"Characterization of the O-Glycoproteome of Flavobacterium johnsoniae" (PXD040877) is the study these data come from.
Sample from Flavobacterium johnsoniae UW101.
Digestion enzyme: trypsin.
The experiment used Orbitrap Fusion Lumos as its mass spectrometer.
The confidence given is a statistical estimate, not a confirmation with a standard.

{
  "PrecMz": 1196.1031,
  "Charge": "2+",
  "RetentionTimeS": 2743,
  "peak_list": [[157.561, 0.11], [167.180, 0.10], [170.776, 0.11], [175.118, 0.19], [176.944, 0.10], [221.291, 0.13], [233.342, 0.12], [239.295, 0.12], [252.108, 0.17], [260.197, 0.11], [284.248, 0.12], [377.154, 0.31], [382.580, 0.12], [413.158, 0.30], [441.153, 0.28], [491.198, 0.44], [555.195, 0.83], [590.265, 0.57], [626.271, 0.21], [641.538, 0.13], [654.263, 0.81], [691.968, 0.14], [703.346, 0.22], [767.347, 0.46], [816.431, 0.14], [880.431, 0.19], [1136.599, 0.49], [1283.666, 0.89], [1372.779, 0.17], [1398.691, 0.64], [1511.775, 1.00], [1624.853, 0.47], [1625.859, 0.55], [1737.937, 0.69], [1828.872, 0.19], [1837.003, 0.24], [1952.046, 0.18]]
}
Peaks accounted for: y(1) 175.118 | y(10) 1136.599 | y(11) 1283.666 | y(12) 1398.691 | y(13) 1511.775 | y(14) 1624.853 | y(15) 1737.937 | y(16) 1837.003 | b(3) 441.153 | b(4) 555.195 | b(5) 654.263 | b(6) 767.347 | b(7) 880.431 | b(3)-CH4SO 377.154 | b(4)-CH4SO 491.198 | b(5)-CH4SO 590.265 | b(6)-CH4SO 703.346 | b(7)-CH4SO 816.431 | a(3) 413.158 | a(5) 626.271 | internal HN 252.108 | y(14) 13C 1625.859
Top candidate: (fo)-M(ox)QHNVLILDFGSQYTQLIAR
Confidence in the match: very low, 35%
Neutral mass: 2390.192 Da